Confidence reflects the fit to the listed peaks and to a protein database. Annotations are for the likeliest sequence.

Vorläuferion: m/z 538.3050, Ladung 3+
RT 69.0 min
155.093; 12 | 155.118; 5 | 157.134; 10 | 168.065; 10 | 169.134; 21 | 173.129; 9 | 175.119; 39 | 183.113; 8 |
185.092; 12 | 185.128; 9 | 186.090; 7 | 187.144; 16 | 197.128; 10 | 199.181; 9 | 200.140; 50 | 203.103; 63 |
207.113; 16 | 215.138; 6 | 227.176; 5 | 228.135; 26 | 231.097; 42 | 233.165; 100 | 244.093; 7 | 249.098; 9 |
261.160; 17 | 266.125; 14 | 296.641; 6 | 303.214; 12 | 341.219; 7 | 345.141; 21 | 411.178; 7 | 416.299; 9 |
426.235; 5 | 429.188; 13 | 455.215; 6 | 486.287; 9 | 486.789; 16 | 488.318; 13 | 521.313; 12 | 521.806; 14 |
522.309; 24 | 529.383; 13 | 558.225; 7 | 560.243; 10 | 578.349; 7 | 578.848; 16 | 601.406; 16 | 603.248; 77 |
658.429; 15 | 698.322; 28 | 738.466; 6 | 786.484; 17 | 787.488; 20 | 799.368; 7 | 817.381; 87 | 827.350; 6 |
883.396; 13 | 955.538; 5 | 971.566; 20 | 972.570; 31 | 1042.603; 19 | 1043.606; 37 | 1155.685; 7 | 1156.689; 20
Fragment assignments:
y1 175.119
y2 303.214
y3 416.299
y4 529.383
y5 658.429
y6 786.484
y8 971.566
y8++ 486.287
y9 1042.603
y9++ 521.806
y10 1155.685
y10++ 578.349
b2 231.097
b3 345.141
y3-NH3++ 200.140
a2 203.103
int(NIL) 341.219
Interpretation: TENILAGQQELIKR (confidence 99%)
Modifications: none
Precursor mass error: -0.8 ppm
Share of listed intensity explained: 31%
Cleavages seen: 11 of 13
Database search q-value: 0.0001
Order not shown by the fragments: T1-E2, G7-Q8

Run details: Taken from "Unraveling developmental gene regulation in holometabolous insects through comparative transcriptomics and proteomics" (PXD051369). The sample was taken from Bombyx mori. Sample conditions: material: whole animal; time: egg, freshly laid (white); stage: egg. Proteolytic enzyme: trypsin. Precursors were fragmented using HCD; instrument: Orbitrap Exploris 480.